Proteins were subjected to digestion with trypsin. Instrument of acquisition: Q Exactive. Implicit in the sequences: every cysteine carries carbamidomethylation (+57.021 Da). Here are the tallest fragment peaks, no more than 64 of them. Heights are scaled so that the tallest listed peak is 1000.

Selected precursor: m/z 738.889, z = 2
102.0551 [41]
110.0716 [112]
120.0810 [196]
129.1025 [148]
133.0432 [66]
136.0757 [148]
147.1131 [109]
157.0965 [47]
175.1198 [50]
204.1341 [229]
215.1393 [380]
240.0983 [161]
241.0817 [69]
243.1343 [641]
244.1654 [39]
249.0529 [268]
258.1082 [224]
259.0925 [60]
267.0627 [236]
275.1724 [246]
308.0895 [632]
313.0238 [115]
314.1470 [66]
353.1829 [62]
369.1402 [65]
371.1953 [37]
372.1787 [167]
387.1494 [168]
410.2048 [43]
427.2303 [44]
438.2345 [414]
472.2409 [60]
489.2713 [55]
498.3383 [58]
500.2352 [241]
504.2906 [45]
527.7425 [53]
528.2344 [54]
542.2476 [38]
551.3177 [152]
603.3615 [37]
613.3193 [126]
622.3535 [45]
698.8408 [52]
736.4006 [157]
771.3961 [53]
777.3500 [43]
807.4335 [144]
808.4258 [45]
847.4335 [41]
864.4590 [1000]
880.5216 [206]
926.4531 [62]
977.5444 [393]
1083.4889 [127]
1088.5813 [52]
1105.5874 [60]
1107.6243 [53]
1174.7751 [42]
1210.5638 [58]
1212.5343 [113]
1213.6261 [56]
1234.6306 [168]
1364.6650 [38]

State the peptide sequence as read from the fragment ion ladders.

The uncharged mass of the precursor at m/z 738.889 (2+) is 1475.763 Da.

Starting from water plus a proton (19.018), the y series reads from the C-terminus:
y1 147.1131: +128.0953 = K
y2 204.1341: +57.0210 = G
y3 275.1724: +71.0383 = A
y4 438.2345: +163.0621 = Y
y5 551.3177: +113.0832 = L/I
y6 622.3535: +71.0358 = A
y7 736.4006: +114.0471 = N
y8 807.4335: +71.0329 = A
y9 864.4590: +57.0255 = G
y10 977.5444: +113.0854 = L/I
y11 1105.5874: +128.0430 = Q
y12 1234.6306: +129.0432 = E
Spacing between the final y ion and MH+: 242.14 = a gap that could be E + L/I, or K + N

b series, read from the N-terminus, beginning at a proton (1.007):
b2 243.1343: +242.1270 = a gap that could be E + L/I, or K + N
b3 372.1787: +129.0444 = E
b4 500.2352: +128.0565 = Q
b5 613.3193: +113.0841 = L/I
b ion 926.4531: +313.1338 = residues not identified by this step

Result: [242.1270 Da]EQLGANALYAGK, incomplete where a mass is shown. L = Leu or Ile.

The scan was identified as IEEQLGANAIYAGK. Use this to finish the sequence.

IE weighs 242.127, for the gap of 242.1270.
Whole peptide: calculated 1475.762 Da, measured 1475.763.

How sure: near certain, 99%
Peaks accounted for: y9 at 864.4590, b2 at 243.1343, y4 at 438.2345, y10 at 977.5444, a2 at 215.1393, y3 at 275.1724, b4 at 500.2352, y2 at 204.1341, internal EQ at 258.1082, y12 at 1234.6306, internal EEQ at 387.1494, b3 at 372.1787, internal EQ-H2O at 240.0983, y7 at 736.4006, y5 at 551.3177, y1-H2O at 129.1025, immonium Y at 136.0757, y8 at 807.4335, b5 at 613.3193, y1 at 147.1131, internal EE-H2O at 241.0817, internal GANA at 314.1470, internal EEQ-H2O at 369.1402, internal EQL-H2O at 353.1829, b9 at 926.4531, internal EE at 259.0925, y11 at 1105.5874, a4 at 472.2409, y10 2+ at 489.2713, y11-NH3 at 1088.5813, y6 at 622.3535, immonium E at 102.0551, y9-NH3 at 847.4335, internal EQL at 371.1953